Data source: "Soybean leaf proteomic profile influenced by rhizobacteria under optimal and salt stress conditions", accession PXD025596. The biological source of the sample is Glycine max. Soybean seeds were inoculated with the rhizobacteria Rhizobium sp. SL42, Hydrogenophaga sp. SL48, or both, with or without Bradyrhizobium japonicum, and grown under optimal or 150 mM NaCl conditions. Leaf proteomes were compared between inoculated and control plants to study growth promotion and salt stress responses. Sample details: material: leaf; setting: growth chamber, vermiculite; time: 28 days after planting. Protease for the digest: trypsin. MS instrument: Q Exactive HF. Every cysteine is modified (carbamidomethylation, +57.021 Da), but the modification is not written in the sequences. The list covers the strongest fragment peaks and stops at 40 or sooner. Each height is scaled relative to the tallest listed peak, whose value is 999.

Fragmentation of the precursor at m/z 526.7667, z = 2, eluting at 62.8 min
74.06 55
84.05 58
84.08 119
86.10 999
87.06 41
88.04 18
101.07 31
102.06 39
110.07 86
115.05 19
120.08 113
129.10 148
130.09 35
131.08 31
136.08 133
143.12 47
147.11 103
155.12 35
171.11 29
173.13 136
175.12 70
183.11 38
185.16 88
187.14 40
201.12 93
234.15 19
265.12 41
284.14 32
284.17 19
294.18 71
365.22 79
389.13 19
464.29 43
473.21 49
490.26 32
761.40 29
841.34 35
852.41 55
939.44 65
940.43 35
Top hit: LSSDDAVAFK
Conf.: 0.99
PTMs: none
Chemical formula: C46H73N11O17
Monoisotopic mass: 1051.5186 Da
Precursor mass error: +0.2 ppm
Explained intensity: 68%
Bond coverage: 6 of 9
Protein match: Proteasome assembly chaperone 1 (LOC100789132, I1JEN8)
Residues: 141-150
Taxon: Glycine max
Residues whose order the peaks leave open: S3-A6
Fragment annotation: 84.08 -> immonium K-NH3, 86.10 -> immonium L/I, 88.04 -> immonium D, 120.08 -> immonium F, 129.10 -> y1-H2O, 130.09 -> y1-NH3, 143.12 -> internal AV-CO, 147.11 -> y1, 171.11 -> internal AV, 173.13 -> a2, 183.11 -> b2-H2O, 201.12 -> b2, 294.18 -> y2, 365.22 -> y3, 389.13 -> internal SDDA, 464.29 -> y4, 852.41 -> y8, 939.44 -> y9